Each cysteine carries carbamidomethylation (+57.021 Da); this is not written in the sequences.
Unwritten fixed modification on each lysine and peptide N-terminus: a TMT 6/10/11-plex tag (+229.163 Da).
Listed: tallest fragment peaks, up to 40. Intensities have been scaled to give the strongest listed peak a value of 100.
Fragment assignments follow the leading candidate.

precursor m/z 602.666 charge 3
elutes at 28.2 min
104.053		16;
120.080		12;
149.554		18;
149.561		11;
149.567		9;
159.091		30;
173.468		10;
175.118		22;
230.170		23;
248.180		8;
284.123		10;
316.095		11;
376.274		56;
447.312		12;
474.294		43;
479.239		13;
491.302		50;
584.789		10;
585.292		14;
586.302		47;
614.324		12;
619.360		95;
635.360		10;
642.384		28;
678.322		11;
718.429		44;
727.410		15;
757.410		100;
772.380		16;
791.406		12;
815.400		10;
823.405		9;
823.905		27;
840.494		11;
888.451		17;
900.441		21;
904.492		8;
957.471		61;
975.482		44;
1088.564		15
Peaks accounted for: 376.274 is y1, 491.302 is y2, 619.360 is y3, 718.429 is y4, 474.294 is b2, 642.384 is b4, 757.410 is b5, 888.451 is b6, 975.482 is b7, 1088.564 is b8, 957.471 is b7-H2O, 284.123 is int. PAD, 104.053 is imm M, 230.170 is cleaved tag
Possible identities:
1. MLPADMSLVQDK (prob. 0.99)
Elemental formula: C73[13C]8H138N16[15N]2O23S2 | Theoretical neutral mass: 1804.9833 Da | Explained intensity: 61% | Cleavages seen: 9 of 11 | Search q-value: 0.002 | Species: Chaetomium thermophilum | Measured neutral mass: 1804.976 Da | Stretches of unproven order: M1-L2, P3-A4

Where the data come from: Taxon: Thermochaetoides thermophila. Recorded for this sample: strain: CGMCC 3.17990; material: mycelium; medium: CCM medium; time: 3 days growth; temperature: 30, 50 and 55 °C mixed in one TMT set; fraction: 5. The protein sample was treated with trypsin for digestion. Instrument = Q Exactive Plus; fragmentation = HCD.